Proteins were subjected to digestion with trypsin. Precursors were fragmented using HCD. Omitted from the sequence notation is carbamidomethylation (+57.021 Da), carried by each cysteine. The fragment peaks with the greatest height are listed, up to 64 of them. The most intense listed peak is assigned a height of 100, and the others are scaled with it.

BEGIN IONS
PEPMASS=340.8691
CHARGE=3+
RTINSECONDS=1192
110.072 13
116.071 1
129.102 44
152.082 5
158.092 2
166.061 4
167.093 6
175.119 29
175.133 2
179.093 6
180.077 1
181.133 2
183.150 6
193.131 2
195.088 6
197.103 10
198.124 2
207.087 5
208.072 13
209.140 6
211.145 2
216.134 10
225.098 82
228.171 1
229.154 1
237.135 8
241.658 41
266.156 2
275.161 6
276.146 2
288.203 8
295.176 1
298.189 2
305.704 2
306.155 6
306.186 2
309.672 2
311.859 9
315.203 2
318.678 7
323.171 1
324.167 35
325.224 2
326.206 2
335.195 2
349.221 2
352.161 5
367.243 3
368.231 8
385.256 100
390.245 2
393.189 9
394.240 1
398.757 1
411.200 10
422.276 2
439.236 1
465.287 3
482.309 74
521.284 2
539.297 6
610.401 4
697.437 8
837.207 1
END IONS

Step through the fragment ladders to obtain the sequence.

In neutral form, the 3+ precursor at m/z 340.8691 has a mass of 1019.585 Da.

y series, reading in from the C-terminus, initial value water plus a proton (19.018):
y1 175.119: +156.101 = R
y2 288.203: +113.084 = L/I
y3 385.256: +97.053 = P
y4 482.309: +97.053 = P
y5 610.401: +128.092 = K
y6 697.437: +87.036 = S
Whole peptide (MH+) minus the last y ion: 323.16 = maybe H + W; order not shown

From a start of one proton (1.007), the b ions read from the N-terminal end:
b2 225.098: +224.091 = maybe H + S; order not shown
b3 324.167: +99.069 = V
b4 411.200: +87.033 = S
b5 539.297: +128.097 = K

Sequence with mass gaps: <gap 224.091>VSKPPLR. Each L may be isoleucine.

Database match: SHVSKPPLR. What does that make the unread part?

Gap 224.091 -> SH (224.091)
Its calculated mass is 1019.588 Da, and the precursor gives 1019.585.

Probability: 0.99
Peak labels: 385.256 y3 | 225.098 b2 | 482.309 y4 | 241.658 y4 2+ | 324.167 b3 | 175.119 y1 | 110.072 Imm-H | 216.134 SK internal | 197.103 a2 | 411.200 b4 | 311.859 y8 3+ | 393.189 b4-H2O | 237.135 HV internal | 697.437 y6 | 368.231 y3-NH3 | 288.203 y2 | 318.678 b6 2+ | 209.140 HV-CO internal | 183.150 PL-CO internal | 306.155 b3-H2O | 539.297 b5 | 207.087 b2-H2O | 610.401 y5 | 465.287 y4-NH3 | 367.243 y3-H2O | 349.221 y6 2+ | 309.672 b6-H2O 2+ | 193.131 y3 2+ | 315.203 VSK internal | 335.195 precursor-NH3 3+ | 198.124 SK-H2O internal | 211.145 PL internal | 158.092 y1-NH3 | 305.704 y5 2+ | 390.245 y7-NH3 2+ | 521.284 b5-H2O | 398.757 y7 2+